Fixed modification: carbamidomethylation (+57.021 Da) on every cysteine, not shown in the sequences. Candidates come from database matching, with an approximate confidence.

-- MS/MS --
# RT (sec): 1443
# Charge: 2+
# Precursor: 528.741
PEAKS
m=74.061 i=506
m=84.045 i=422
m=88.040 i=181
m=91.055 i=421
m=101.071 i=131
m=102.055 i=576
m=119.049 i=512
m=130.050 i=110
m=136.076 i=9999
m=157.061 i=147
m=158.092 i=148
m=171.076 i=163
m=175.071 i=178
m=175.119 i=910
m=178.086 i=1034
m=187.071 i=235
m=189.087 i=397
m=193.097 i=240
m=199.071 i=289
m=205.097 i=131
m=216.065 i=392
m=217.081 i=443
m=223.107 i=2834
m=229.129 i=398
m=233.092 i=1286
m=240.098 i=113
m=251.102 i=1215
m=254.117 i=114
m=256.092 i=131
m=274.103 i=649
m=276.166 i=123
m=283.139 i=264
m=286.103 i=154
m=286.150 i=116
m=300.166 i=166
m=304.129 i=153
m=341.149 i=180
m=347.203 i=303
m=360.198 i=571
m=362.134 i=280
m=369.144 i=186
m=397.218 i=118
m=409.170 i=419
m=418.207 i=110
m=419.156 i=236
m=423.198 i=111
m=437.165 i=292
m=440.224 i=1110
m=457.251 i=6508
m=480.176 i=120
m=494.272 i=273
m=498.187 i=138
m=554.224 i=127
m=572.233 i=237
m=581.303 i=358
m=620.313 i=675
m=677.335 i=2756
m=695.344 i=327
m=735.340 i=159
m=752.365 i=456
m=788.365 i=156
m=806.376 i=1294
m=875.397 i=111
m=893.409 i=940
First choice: YSEGYPGQR, very strong
Modifications: none
Elemental formula: C46H65N13O16
Share of listed intensity explained: 82%
Bonds covered: 7 of 8
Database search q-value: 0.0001
Order taken from the database: G7-Q8
Matched peaks: {"y1": 175.119, "y3": 360.198, "y4": 457.251, "y4²⁺": 229.129, "y5": 620.313, "y6": 677.335, "y7": 806.376, "y8": 893.409, "b2": 251.102, "b4": 437.165, "y1-NH3": 158.092, "y2-NH3": 286.150, "y4-NH3": 440.224, "y7-H2O": 788.365, "y8-H2O": 875.397, "b2-H2O": 233.092, "b3-H2O": 362.134, "b4-H2O": 419.156, "a2": 223.107, "a4": 409.170, "int. EG": 187.071, "int. SE-CO": 189.087, "int. SE-H2O": 199.071, "int. SE": 217.081, "int. SEG-H2O": 256.092, "int. SEG": 274.103, "int. PGQ": 283.139, "Imm-E-H2O": 84.045, "Imm-Q": 101.071, "Imm-E": 102.055, "Imm-Y": 136.076}

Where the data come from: Species sampled: Sparus aurata. Experimental condition: material: liver; trial: net handling; time: 45 days. Digestion enzyme: trypsin. Note that the instrument was Q Exactive.